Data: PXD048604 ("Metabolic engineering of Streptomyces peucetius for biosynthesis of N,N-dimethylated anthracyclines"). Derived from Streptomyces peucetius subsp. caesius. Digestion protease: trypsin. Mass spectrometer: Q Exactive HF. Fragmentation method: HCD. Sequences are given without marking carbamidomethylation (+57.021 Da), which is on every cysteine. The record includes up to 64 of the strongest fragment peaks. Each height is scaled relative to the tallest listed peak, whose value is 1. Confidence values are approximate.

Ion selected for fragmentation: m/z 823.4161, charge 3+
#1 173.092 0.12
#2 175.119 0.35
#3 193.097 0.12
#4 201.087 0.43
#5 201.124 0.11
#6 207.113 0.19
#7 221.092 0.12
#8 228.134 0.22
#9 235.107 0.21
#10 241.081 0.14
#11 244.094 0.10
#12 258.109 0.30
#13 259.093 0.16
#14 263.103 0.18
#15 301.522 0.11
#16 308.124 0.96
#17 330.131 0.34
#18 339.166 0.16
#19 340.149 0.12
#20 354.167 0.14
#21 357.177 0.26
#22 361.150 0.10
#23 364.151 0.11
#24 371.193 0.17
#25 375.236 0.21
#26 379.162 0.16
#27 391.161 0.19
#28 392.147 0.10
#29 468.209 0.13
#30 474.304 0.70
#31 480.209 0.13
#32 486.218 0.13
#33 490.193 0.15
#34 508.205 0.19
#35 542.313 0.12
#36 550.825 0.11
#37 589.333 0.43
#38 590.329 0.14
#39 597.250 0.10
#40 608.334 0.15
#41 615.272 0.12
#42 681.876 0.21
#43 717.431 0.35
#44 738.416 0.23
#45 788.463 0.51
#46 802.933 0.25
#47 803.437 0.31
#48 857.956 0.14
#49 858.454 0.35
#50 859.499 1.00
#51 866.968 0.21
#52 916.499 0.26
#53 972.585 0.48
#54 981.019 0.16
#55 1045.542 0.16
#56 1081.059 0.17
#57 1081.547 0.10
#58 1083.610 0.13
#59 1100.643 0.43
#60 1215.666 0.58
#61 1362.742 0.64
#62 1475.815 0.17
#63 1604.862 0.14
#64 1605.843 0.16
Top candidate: SGYAEEVQELFDQLAAKDVTVR
Chance of being right: 0.99
Modified residues: none; Mass error: +1.4 ppm; Share of listed intensity explained: 92%; Bonds covered: 18 of 21; Protein match: Coproheme decarboxylase (chdC, A0ABY6IDR7); Position in protein: 40-61; Taxon: Streptomyces peucetius; Order not fixed by the main ion series: S1-Y3, T20-V21
Fragment ions:
| m/z | ion |
|---|---|
| 859.499 | y8 |
| 308.124 | b3 |
| 474.304 | y4 |
| 1362.742 | y12 |
| 1215.666 | y11 |
| 788.463 | y7 |
| 972.585 | y9 |
| 201.087 | int(AE) |
| 1100.643 | y10 |
| 589.333 | y5 |
| 175.119 | y1 |
| 717.431 | y6 |
| 858.454 | y15-NH3^2+ |
| 330.131 | int(AEE) |
| 803.437 | y14^2+ M+1 |
| 258.109 | int(QE) |
| 916.499 | y16^2+ |
| 357.177 | int(EVQ) |
| 802.933 | y14^2+ |
| 738.416 | y13^2+ |
| 228.134 | int(VQ) |
| 866.968 | y15^2+ |
| 681.876 | y12^2+ |
| 235.107 | int(YA) |
| 375.236 | y3 |
| 207.113 | int(YA-CO) |
| 508.205 | b5 |
| 391.161 | int(FDQ) |
| 263.103 | int(FD) |
| 1081.059 | y19^2+ |
| 1475.815 | y13 |
| 371.193 | int(QEL) |
| 1045.542 | y18^2+ |
| 339.166 | int(EVQ-H2O) |
| 981.019 | y17^2+ |
| 259.093 | int(EE) |
| 379.162 | b4 |
| 490.193 | b5-H2O |
| 608.334 | y11^2+ |
| 241.081 | int(EE-H2O) |
| 857.956 | y15-H2O^2+ |
| 1604.862 | y14 |
| 486.218 | int(EEVQ) |
| 1083.610 | y10-NH3 |
| 480.209 | a5 |
| 193.097 | int(GY-CO) |
| 173.092 | int(AE-CO) |
| 221.092 | int(GY) |
| 542.313 | y10-NH3^2+ |
| 201.124 | int(VT) |
| 364.151 | int(YAE) |
| 550.825 | y10^2+ |
| 361.150 | b4-H2O |
| 244.094 | int(DQ) |